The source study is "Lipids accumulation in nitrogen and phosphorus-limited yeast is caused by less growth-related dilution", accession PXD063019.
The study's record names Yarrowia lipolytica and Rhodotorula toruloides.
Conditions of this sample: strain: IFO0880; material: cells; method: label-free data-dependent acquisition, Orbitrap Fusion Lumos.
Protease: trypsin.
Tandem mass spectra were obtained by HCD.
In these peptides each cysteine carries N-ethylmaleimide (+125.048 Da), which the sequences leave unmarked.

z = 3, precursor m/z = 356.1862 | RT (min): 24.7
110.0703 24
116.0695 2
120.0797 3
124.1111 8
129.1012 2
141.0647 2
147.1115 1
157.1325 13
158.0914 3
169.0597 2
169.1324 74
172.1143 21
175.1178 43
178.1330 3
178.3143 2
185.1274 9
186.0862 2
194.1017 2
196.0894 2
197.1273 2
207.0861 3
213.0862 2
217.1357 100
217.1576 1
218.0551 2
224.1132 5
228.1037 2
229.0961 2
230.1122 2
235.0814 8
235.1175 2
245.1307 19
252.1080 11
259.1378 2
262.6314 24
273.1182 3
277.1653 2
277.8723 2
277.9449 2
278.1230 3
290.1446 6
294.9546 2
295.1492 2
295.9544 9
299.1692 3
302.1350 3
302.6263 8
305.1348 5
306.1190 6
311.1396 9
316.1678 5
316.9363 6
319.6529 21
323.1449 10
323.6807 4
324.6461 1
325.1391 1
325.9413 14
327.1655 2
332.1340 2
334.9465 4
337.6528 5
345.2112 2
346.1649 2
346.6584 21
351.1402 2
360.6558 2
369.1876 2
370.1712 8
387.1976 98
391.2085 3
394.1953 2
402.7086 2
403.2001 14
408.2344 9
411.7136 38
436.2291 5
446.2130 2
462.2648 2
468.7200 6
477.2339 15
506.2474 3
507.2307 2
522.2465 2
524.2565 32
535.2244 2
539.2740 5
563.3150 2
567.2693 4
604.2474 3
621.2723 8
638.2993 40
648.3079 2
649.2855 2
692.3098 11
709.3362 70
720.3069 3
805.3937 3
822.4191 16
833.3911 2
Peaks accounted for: 217.14 a2; 387.20 y3; 709.34 y6; 175.12 y1; 638.30 y5; 411.71 y7²⁺; 524.26 y4; 262.63 y4²⁺; 110.07 imm(H); 346.66 y6-NH3²⁺; 319.65 y5²⁺; 245.13 b2; 822.42 y7; 477.23 y8²⁺; 403.20 y7-NH3²⁺; 157.13 int LA-CO; 692.31 y6-NH3; 252.11 int NH; 323.14 int ANH; 185.13 int LA; 311.14 y5-NH3²⁺; 370.17 y3-NH3; 621.27 y5-NH3; 290.14 y2; 468.72 y8-NH3²⁺; 224.11 int NH-CO; 316.17 int MLA; 436.23 int LANH; 805.39 y7-NH3; 273.12 y2-NH3; 299.17 int LAN; 158.09 y1-NH3; 506.25 y4-H2O; 186.09 int AN; 194.10 y3²⁺; 402.71 y7-H2O²⁺; 369.19 y3-H2O; 213.09 int PD; 235.12 int HP; 507.23 y4-NH3; 346.16 y6-H2O²⁺
Sequences that fit: {"IMLANHPDR": "99%"}
PTMs: none
Theoretical neutral mass: 1065.5389 Da
Precursor error: -2.0 ppm
Share of listed intensity explained: 72%
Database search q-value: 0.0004
Order not shown by the fragments: none